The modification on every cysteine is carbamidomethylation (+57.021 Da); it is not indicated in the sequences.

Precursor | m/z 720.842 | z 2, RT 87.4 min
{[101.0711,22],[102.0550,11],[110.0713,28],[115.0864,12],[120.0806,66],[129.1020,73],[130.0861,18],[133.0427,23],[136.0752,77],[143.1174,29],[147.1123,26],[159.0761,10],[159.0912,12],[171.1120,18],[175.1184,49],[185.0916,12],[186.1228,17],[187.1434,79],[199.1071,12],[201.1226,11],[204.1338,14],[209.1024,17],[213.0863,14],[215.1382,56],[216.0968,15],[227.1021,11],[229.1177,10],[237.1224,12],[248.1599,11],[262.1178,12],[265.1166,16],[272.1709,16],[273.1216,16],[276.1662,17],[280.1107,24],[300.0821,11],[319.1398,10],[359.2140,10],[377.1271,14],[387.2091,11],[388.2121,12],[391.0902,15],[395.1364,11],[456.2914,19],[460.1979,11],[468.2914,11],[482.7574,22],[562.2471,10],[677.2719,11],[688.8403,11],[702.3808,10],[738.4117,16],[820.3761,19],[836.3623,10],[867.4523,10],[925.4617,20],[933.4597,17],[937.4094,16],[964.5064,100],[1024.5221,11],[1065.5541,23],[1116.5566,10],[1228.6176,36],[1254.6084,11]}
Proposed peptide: CFSLLSSSPADTR (0.90)
Modified residues: only the fixed ones | Elemental formula: C60H97N17O22S | Calculated mass: 1439.6715 Da | Bonds covered: 5 of 12 | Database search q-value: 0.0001 | From protein: Apoptotic protease-activating factor 1 (APAF1, A0A671VQ00) | Position in protein: 1039-1051 | Organism: Sparus aurata | Neutral mass: 1439.669 Da | Residues the ladder does not order: C1-S3, S6-D11
Fragment ions:
m/z 120.0806: imm F
m/z 133.0427: a1
m/z 175.1184: y1
m/z 276.1662: y2
m/z 280.1107: a2
m/z 377.1271: b3-H2O
m/z 395.1364: b3
m/z 820.3761: y8
m/z 933.4597: y9
m/z 1116.5566: y11-NH3

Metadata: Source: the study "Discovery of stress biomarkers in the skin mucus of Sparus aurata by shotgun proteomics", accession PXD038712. The sample comes from Sparus aurata. Sample conditions: material: skin mucus; treatment: repeated net-handling. Peptides were generated by digestion with trypsin. Note that the instrument was Q Exactive.